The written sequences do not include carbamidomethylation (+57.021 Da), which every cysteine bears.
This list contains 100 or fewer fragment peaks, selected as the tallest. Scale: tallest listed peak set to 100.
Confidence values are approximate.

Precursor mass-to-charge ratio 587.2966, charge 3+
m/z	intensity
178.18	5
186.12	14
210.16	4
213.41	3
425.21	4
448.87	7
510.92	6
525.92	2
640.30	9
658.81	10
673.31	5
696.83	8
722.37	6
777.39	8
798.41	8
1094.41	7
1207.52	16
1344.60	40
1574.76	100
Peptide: GKPNWEHLSDDLHVL [likely, 70%]; else none of these [long shot, 30%]
Fragment matches: y13 = 1574.76 | b2 = 186.12 | b11 2+ = 640.30 | b12 2+ = 696.83 | y7 = 798.41 | b7 2+ = 425.21

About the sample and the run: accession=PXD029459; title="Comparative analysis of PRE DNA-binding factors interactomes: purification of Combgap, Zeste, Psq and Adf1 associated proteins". The sample was obtained from Drosophila melanogaster. Proteolytic enzyme: trypsin. The data come from Orbitrap Fusion Lumos.